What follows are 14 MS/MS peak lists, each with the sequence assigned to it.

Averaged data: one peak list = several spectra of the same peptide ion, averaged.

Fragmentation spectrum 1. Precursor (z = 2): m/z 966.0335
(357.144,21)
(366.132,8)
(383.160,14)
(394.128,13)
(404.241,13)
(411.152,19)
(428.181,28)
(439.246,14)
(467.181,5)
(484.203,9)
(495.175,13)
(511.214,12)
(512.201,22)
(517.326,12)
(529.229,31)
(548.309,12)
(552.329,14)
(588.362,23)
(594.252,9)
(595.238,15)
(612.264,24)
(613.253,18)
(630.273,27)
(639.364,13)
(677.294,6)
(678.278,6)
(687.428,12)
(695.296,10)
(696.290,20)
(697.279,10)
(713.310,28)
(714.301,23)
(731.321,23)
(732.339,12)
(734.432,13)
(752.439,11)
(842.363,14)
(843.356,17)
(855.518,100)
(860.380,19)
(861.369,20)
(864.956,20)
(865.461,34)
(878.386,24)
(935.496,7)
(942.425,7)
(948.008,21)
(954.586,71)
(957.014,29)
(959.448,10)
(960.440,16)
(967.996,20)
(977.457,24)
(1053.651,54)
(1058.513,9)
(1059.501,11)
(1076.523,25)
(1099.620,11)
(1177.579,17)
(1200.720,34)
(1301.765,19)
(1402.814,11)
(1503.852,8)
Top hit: GNNAATTTFVVPAVALSLGK, probability 0.99
Modifications: none; Matched intensity: 68%; Order not shown by the fragments: G1-A4, P12-A13, S17-K20
Fragment annotation: 357.14 b4+, 404.24 y4+, 411.15 b5-NH3+, 428.18 b5+, 511.21 b6-H2O+, 512.20 b6-NH3+, 517.33 y5+, 529.23 b6+, 588.36 y6+, 612.26 b7-H2O+, 613.25 b7-NH3+, 630.27 b7+, 687.43 y7+, 713.31 b8-H2O+, 714.30 b8-NH3+, 731.32 b8+, 752.44 y15++, 855.52 y9+, 860.38 b9-H2O+, 861.37 b9-NH3+, 878.39 b9+, 954.59 y10+, 957.01 prec-H2O++, 959.45 b10-H2O+, 960.44 b10-NH3+, 977.46 b10+, 1053.65 y11+, 1058.51 b11-H2O+, 1059.50 b11-NH3+, 1076.52 b11+, 1200.72 y12+, 1301.77 y13+, 1402.81 y14+, 1503.85 y15+

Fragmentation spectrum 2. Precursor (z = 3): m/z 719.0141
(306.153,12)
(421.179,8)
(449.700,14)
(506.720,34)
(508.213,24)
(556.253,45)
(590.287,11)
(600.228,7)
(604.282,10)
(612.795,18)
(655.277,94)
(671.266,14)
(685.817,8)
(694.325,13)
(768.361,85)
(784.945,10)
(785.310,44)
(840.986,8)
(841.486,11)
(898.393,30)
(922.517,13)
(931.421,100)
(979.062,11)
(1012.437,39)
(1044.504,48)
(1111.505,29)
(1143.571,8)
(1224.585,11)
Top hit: FDHEAANINVLYLFSDMR, probability 0.99
Modifications: none; Matched intensity: 92%; Order not shown by the fragments: F1-A5, M17-R18
Fragment annotation: 306.15 y2+, 421.18 y3+, 449.70 b8++, 506.72 b9++, 508.21 y4+, 556.25 b10++, 600.23 b5+, 604.28 b11-NH3++, 612.80 b11++, 655.28 y5+, 671.27 b6+, 685.82 b12-NH3++, 694.33 b12++, 768.36 y6+, 785.31 b7+, 898.39 b8+, 931.42 y7+, 1012.44 b9+, 1044.50 y8+, 1111.51 b10+, 1143.57 y9+, 1224.59 b11+

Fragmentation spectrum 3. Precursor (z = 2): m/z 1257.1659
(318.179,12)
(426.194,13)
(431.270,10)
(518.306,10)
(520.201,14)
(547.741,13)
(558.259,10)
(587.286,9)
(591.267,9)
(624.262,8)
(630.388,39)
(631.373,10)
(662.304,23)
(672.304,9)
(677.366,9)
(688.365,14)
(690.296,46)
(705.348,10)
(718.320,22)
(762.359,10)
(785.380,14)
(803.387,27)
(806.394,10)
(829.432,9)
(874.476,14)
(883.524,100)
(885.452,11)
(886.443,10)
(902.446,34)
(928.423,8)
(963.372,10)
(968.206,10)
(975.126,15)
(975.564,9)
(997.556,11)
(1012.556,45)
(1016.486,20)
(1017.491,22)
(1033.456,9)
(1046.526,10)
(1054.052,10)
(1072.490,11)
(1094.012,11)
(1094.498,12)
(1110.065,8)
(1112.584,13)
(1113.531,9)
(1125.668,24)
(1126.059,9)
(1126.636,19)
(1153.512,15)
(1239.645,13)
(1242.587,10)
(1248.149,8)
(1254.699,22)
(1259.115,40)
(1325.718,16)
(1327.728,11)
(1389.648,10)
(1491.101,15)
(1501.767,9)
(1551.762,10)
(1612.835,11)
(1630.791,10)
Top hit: FADADGILVNTAAELEPGVLSAIAR, probability 0.90
Modifications: none; Matched intensity: 51%; Order not shown by the fragments: F1-D5, G6-I7, T11-A12, P17-V19, L20-R25
Fragment annotation: 520.20 b5+, 630.39 y6+, 662.30 a7+, 672.30 b7-H2O+, 690.30 b7+, 785.38 b8-H2O+, 803.39 b8+, 883.52 y9+, 902.45 b9+, 997.56 y20++, 1012.56 y10+, 1016.49 b10+, 1017.49 b10+ iso1, 1046.53 y21-NH3++, 1125.67 y11+, 1242.59 b13-NH3+, 1248.15 prec-H2O++, 1254.70 y12+, 1325.72 y13+, 1501.77 b15+, 1612.84 b16-H2O+, 1630.79 b16+

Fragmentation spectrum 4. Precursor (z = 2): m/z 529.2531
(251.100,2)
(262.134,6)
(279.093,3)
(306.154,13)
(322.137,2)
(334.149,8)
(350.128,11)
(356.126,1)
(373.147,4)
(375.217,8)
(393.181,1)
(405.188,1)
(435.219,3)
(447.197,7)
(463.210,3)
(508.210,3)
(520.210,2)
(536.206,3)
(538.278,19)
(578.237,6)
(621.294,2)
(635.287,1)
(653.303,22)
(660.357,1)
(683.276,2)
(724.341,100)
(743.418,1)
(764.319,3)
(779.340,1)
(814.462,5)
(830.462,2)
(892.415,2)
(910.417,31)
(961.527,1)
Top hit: FWADYIDK, probability 0.99
Modifications: none; Matched intensity: 89%; Order not shown by the fragments: D7-K8
Fragment annotation: 251.10 int. DY-CO, 262.13 y2+, 279.09 int. DY, 306.15 a2+, 334.15 b2+, 350.13 int. ADY, 373.15 int. WAD, 375.22 y3+, 405.19 b3+, 447.20 y7-NH3++, 463.21 int. ADYI, 520.21 b4+, 536.21 int. WADY, 538.28 y4+, 635.29 y5-H2O+, 653.30 y5+, 683.28 b5+, 724.34 y6+, 892.42 y7-H2O+, 910.42 y7+

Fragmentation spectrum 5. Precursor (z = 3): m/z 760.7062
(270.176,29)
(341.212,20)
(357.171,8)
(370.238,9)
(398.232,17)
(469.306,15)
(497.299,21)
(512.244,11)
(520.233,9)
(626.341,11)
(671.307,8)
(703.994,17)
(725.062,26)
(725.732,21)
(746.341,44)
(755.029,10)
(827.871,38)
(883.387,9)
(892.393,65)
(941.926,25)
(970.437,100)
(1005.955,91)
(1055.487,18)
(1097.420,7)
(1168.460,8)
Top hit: GLVAGVEYPLLADHMSDYMAK, probability 0.99
Modifications: none; Matched intensity: 88%; Order not shown by the fragments: G1-L2, P9-L11, D13-D17, Y18-K21
Fragment annotation: 270.18 b3+, 341.21 b4+, 357.17 int. AGVE, 370.24 a5+, 398.23 b5+, 469.31 a6+, 497.30 b6+, 512.24 y4+, 626.34 b7+, 703.99 y19+++, 746.34 y13++, 827.87 y14++, 883.39 y15-H2O++, 892.39 y15++, 941.93 y16++, 970.44 y17++, 1005.96 y18++, 1055.49 y19++, 1097.42 y9+, 1168.46 y10+

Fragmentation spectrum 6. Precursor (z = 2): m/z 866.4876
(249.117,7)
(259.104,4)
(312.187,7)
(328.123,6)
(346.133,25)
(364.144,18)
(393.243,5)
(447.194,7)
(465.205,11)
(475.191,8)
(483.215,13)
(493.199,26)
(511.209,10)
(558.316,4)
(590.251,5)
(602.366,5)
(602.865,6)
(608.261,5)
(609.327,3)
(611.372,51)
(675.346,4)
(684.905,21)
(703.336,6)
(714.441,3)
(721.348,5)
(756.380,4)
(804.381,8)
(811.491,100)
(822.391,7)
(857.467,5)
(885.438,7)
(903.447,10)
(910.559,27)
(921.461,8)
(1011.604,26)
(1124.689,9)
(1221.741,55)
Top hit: EFSFPLTVPELALLR, probability 0.99
Modifications: none; Matched intensity: 89%; Order not shown by the fragments: E1-S3, E10-R15
Fragment annotation: 249.12 a2+, 259.10 b2-H2O+, 312.19 int. PLT, 346.13 b3-H2O+, 364.14 b3+, 483.22 a4+, 493.20 b4-H2O+, 511.21 b4+, 590.25 b5-H2O+, 602.37 y11-H2O++, 602.87 y11-NH3++, 608.26 b5+, 611.37 y11++, 684.91 y12++, 703.34 b6-H2O+, 714.44 y6+, 721.35 b6+, 804.38 b7-H2O+, 811.49 y7+, 822.39 b7+, 857.47 prec-H2O++, 903.45 b8-H2O+, 910.56 y8+, 921.46 b8+, 1011.60 y9+, 1124.69 y10+, 1221.74 y11+

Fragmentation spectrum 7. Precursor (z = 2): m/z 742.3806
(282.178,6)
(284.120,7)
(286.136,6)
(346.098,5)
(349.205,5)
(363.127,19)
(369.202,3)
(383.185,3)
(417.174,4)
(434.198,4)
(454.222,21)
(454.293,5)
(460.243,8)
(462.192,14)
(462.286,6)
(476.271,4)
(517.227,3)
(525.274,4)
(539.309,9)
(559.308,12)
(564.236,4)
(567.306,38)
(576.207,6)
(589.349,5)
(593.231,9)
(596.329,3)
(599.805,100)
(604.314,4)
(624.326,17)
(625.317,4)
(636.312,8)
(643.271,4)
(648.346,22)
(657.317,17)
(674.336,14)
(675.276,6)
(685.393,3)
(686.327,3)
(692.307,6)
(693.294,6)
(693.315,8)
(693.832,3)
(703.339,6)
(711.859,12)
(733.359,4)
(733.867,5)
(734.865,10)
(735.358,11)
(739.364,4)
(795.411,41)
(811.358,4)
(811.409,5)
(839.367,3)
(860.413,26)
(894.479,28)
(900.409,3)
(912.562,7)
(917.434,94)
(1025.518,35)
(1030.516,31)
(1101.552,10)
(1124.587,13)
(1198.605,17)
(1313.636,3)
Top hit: GLDPALGWDVNAQK, probability 0.99
Modifications: none; Matched intensity: 57%; Taxon: Zea mays; Order not shown by the fragments: G1-L2, N11-K14
Fragment annotation: 282.18 int. PAL, 284.12 int. DPA, 286.14 b3+, 383.19 b4+, 454.22 b5+, 460.24 y4+, 525.27 int. PALGW, 539.31 a6+, 559.31 y5+, 567.31 b6+, 596.33 a7+, 599.81 y11++, 624.33 b7+, 657.32 y12++, 674.34 y6+, 733.36 prec-H2O++, 733.87 prec-H2O++ iso1, 860.41 y7+, 900.41 y8-NH3+, 917.43 y8+, 1030.52 y9+, 1101.55 y10+, 1198.61 y11+, 1313.64 y12+

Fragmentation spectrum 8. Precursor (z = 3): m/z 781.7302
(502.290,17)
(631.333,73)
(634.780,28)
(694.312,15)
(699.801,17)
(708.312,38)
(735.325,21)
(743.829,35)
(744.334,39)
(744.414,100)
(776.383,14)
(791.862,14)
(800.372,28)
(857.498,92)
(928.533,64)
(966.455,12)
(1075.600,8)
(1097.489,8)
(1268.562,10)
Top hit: GTQSGAHVDIMGNFALIEDVIR, probability 0.90
Modifications: none; Matched intensity: 95%; Order not shown by the fragments: G1-I10, G12-N13, D19-R22
Fragment annotation: 502.29 y4+, 631.33 y5+, 634.78 b13++, 699.80 b14-NH3++, 708.31 b14++, 735.33 b15-NH3++, 743.83 b15++, 744.33 b15++ iso1, 744.41 y6+, 791.86 b16-NH3++, 800.37 b16++, 857.50 y7+, 928.53 y8+, 966.46 b10+, 1075.60 y9+, 1097.49 b11+, 1268.56 b13+

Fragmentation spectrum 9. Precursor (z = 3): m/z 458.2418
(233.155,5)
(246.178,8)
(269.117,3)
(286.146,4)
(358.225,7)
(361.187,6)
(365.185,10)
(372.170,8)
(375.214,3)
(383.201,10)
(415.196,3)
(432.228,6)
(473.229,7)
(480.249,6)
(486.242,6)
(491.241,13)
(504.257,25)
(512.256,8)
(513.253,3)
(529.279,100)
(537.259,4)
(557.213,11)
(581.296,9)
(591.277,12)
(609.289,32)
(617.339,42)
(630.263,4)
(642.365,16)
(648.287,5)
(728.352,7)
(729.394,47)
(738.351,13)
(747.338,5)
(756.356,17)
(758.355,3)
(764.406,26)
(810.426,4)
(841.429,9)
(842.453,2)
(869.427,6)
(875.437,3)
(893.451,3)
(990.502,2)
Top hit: ERPPEFLEEVK, probability 0.99
Modifications: none; Matched intensity: 49%; Order not shown by the fragments: E1-R2, V10-K11
Fragment annotation: 246.18 y2+, 269.12 b2-NH3+, 286.15 b2+, 365.19 b3-H2O+, 372.17 int. LEE, 375.21 y3+, 383.20 b3+, 480.25 b4+, 486.24 y4-H2O+, 504.26 y4+, 581.30 a5+, 591.28 b5-H2O+, 609.29 b5+, 617.34 y5+, 728.35 a6+, 738.35 b6-H2O+, 756.36 b6+, 764.41 y6+, 869.43 b7+, 875.44 y7-H2O+, 893.45 y7+, 990.50 y8+

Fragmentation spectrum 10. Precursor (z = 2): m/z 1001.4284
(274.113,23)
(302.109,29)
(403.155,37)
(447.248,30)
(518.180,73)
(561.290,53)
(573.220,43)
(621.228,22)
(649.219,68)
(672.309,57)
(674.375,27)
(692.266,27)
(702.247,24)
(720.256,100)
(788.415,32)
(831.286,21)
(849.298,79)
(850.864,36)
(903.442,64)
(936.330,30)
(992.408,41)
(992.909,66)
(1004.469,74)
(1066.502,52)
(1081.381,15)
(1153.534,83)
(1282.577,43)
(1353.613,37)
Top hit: DWTDMAESYDNLNNSVK, probability 0.99
Modifications: none; Matched intensity: 87%; Order not shown by the fragments: D1-W2, N14-K17
Fragment annotation: 274.11 a2+, 302.11 b2+, 403.16 b3+, 447.25 y4+, 518.18 b4+, 561.29 y5+, 621.23 a5+, 649.22 b5+, 674.38 y6+, 692.27 a6+, 702.25 b6-H2O+, 720.26 b6+, 788.42 y7+, 831.29 b7-H2O+, 849.30 b7+, 850.86 y15++, 903.44 y8+, 936.33 b8+, 992.41 prec-H2O++, 992.91 prec-NH3++, 1066.50 y9+, 1081.38 b9-H2O+, 1153.53 y10+, 1282.58 y11+, 1353.61 y12+

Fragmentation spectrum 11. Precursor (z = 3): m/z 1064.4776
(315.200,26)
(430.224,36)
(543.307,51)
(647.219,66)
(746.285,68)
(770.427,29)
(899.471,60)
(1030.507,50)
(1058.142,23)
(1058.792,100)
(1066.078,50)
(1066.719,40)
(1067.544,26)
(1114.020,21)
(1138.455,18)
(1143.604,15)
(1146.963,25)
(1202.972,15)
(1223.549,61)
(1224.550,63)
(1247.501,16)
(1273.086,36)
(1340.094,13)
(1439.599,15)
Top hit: ESDWEVGYNAM(+15.99)TDKYENLMEAGVIDPAK, probability 0.90
Modifications: oxidation on M11; Matched intensity: 71%; Order not shown by the fragments: E1-E5, G7-N17, A21-V23, P26-K28
Fragment annotation: 315.20 y3+, 430.22 y4+, 543.31 y5+, 647.22 b5+, 746.29 b6+, 770.43 y8+, 899.47 y9+, 1030.51 y10+, 1058.79 prec-NH3+++, 1138.46 b19-NH3++, 1143.60 y11+, 1146.96 b19++, 1202.97 b20-NH3++, 1223.55 y22++, 1273.09 y23++

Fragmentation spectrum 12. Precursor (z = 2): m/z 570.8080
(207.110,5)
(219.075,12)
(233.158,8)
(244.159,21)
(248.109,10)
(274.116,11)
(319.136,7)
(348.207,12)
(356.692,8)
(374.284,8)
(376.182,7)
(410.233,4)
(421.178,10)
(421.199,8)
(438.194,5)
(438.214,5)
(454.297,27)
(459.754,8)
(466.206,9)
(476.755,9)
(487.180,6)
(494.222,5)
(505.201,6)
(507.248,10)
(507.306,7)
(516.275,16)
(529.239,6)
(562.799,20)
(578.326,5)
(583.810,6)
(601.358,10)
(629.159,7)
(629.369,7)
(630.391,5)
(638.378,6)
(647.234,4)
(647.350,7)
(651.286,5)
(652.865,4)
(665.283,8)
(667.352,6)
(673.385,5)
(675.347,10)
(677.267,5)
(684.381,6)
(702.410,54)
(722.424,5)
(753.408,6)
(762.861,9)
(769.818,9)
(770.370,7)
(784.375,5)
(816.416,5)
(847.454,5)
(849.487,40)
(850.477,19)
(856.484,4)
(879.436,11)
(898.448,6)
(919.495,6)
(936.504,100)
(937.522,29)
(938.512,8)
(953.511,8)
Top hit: GFSFTFPIPK, probability 0.99
Modifications: none; Matched intensity: 51%; Order not shown by the fragments: G1-F2, P9-K10
Fragment annotation: 244.16 y2+, 274.12 b3-H2O+, 421.18 b4-H2O+, 454.30 y4+, 459.75 y8-H2O++, 601.36 y5+, 684.38 y6-H2O+, 702.41 y6+, 784.38 b7+, 849.49 y7+, 850.48 y7+ iso1, 879.44 b8-H2O+, 919.50 y8-NH3+, 936.50 y8+, 937.52 y8+ iso1, 938.51 y8+ iso2

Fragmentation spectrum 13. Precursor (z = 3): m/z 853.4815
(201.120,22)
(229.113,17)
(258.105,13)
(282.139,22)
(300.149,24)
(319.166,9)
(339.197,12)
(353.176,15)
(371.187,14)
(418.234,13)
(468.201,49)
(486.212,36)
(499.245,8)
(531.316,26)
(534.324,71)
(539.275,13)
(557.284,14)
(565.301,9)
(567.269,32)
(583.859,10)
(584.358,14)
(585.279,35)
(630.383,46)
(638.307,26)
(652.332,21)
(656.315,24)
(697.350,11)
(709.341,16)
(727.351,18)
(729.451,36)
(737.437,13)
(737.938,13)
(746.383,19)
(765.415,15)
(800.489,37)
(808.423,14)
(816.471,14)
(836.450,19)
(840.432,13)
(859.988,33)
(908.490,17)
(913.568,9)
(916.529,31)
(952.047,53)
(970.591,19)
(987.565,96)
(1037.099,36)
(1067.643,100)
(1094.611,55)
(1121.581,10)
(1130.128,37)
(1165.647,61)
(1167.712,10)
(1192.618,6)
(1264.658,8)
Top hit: EVAADVAALSSAHGLVPGLAVVIVGSR, probability 0.99
Modifications: none; Matched intensity: 88%; Order not shown by the fragments: E1-V2, S11-A12, H13-L15, G25-R27
Fragment annotation: 201.12 a2+, 229.11 b2+, 258.11 int. AAD, 282.14 b3-H2O+, 300.15 b3+, 319.17 y3+, 339.20 int. PGLA, 353.18 b4-H2O+, 371.19 b4+, 418.23 y4+, 468.20 b5-H2O+, 486.21 b5+, 531.32 y5+, 534.32 y11++, 557.28 a6+, 567.27 b6-H2O+, 583.86 y12++, 584.36 y12++ iso1, 585.28 b6+, 630.38 y6+, 638.31 b7-H2O+, 656.32 b7+, 709.34 b8-H2O+, 727.35 b8+, 729.45 y7+, 737.44 y15++, 737.94 y15++ iso1, 746.38 b16++, 800.49 y8+, 816.47 y17++, 840.43 b9+, 859.99 y18++, 913.57 y9+, 916.53 y19++, 952.05 y20++, 970.59 y10+, 987.57 y21++, 1037.10 y22++, 1067.64 y11+, 1094.61 y23++, 1130.13 y24++, 1165.65 y25++

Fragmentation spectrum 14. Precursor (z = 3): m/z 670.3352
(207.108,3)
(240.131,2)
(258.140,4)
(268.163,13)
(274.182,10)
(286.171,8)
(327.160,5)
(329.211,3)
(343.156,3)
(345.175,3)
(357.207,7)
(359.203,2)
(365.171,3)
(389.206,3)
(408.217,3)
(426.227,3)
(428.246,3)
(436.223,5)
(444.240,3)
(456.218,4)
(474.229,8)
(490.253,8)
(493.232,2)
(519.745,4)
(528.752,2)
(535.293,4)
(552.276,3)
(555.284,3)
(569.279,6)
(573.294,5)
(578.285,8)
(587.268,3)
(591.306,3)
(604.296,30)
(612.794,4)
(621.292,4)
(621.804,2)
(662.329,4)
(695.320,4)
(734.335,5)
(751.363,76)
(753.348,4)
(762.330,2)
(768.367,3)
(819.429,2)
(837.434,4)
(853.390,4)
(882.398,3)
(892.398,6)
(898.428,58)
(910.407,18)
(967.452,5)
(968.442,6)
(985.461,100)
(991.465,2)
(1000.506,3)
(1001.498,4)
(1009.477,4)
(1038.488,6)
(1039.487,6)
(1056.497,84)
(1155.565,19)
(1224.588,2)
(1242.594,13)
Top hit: GLDGIQGPVYVGTGC(+57.02)VFNR, probability 0.90
Modifications: carbamidomethylation on C15; Matched intensity: 11%; Order not shown by the fragments: G1-G4, I5-V9, T13-G14, F17-R19
Fragment annotation: 258.14 a3+, 343.16 b4+, 436.22 y3+, 535.29 y4+, 695.32 y5+, 768.37 y14-H2O++, 819.43 b9-H2O+, 837.43 b9+, 853.39 y7+, 892.40 y8-H2O+, 910.41 y8+, 991.47 y9-H2O+, 1000.51 b10+, 1001.50 b10+ iso1, 1009.48 y9+

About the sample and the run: The sample was sourced from Zea mays. The data were collected using CID fragmentation.